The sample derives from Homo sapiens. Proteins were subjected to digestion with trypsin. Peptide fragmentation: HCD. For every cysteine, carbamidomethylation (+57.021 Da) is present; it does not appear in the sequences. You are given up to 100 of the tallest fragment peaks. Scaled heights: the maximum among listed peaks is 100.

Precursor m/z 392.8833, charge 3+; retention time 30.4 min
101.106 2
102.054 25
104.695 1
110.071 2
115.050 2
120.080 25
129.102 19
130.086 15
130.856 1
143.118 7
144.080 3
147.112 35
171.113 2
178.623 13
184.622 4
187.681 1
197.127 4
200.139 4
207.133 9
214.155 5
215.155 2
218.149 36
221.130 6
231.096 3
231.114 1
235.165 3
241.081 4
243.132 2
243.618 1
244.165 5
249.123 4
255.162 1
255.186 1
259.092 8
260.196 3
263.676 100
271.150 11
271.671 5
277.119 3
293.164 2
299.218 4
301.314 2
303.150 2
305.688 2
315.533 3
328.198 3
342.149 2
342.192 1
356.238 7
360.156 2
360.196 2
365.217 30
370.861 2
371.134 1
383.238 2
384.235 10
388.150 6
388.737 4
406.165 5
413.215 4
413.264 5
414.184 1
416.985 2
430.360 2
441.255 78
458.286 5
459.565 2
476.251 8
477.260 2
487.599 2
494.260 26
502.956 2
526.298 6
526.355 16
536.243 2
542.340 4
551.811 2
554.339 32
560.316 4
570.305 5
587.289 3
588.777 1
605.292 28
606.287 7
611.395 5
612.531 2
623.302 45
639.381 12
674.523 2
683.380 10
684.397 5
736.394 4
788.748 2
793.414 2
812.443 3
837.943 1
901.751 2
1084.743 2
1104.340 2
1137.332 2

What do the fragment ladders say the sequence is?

The precursor, m/z 392.8833 with charge state 3+, has neutral mass 1175.628 Da.

y ions read from the C-terminal end; the starting point is water plus a proton (19.018):
y1 147.112: +128.094 = K
y2 218.149: +71.037 = A
y3 365.217: +147.068 = F
y4 494.260: +129.043 = E
y5 623.302: +129.042 = E
y7 793.414: +170.112 = maybe A + V, or G + L/I; order not shown
Delta (MH+ - last y): 383.22 = an open gap

Reading the b ions from the N-terminus, with a proton (1.007) as the start:
b? 115.050: +114.043 = maybe N, or G + G
b? 271.150: +156.100 = R
b? 384.235: +113.085 = L/I
b? 441.255: +57.020 = G
b? 554.339: +113.084 = L/I
b? 683.380: +129.041 = E

From these steps alone: {114.043}RLGLEEFAK. L is written for L/I.

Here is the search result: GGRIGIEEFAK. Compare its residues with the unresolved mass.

GG accounts for the 114.043 gap (calc. 114.043).
The peptide's calculated mass is 1175.630 Da.

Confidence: 0.99
Peak identities:
y1+ +K: 147.112
y2+ +A: 218.149
y3+ +F: 365.217
y4+ +E: 494.260
y5+ +E: 623.302
y7+ +GI: 793.414
y10++ +GRI: 560.316
b2+ +GG: 115.050
b3+ +R: 271.150
b4+ +I: 384.235
b5+ +G: 441.255
b5++: 221.130
b6+ +I: 554.339
b7+ +E: 683.380
b7++: 342.192
y1-H2O+: 129.102
y1-NH3+: 130.086
y2-H2O+: 200.139
y4-H2O+: 476.251
y5-H2O+: 605.292
y5-H2O++: 303.150
a4+: 356.238
a5+: 413.264
internal IG-CO: 143.118
internal IG: 171.113
internal EE-CO: 231.096
internal EE-H2O: 241.081
internal IE: 243.132
internal EF-CO: 249.123
internal EE: 259.092
internal EF: 277.119
Imm-K: 101.106
Imm-E: 102.054
Imm-F: 120.080